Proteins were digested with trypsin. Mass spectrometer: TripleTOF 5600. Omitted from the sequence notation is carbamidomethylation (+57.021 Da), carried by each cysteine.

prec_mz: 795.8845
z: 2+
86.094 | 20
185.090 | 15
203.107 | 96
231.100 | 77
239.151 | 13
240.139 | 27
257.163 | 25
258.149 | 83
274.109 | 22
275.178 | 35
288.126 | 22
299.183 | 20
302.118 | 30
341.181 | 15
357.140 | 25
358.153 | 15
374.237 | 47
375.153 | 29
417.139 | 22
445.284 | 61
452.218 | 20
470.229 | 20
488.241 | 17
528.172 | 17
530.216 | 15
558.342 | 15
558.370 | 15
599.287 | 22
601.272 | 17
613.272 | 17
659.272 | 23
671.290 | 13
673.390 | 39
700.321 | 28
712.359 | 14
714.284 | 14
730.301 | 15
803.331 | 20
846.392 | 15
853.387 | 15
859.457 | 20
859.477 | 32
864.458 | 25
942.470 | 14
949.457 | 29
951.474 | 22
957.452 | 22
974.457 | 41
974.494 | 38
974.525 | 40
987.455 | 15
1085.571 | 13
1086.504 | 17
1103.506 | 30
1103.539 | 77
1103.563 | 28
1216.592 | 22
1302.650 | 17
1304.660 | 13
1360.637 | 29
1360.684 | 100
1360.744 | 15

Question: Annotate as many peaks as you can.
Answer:
y2	275.178
y3	374.237
y4	445.284
y5	558.370
y6	673.390
y7	859.477
y8	974.494
y9	1103.539
y12	1360.684
b2	231.100
b3	288.126
b4	375.153
b5	488.241
y2-H2O	257.163
y2-NH3	258.149
y8-NH3	957.452
y9-NH3	1086.504
b4-H2O	357.140
b5-H2O	470.229
b7-H2O	714.284
a2	203.107
int. DW	302.118
L/I immonium	86.094

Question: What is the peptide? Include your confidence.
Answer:
1. TEGSLEDWDIAVQK - confident

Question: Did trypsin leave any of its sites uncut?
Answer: The peptide contains none.

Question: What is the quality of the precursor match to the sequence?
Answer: Theory gives m/z 795.8859; the error is then -1.8 ppm.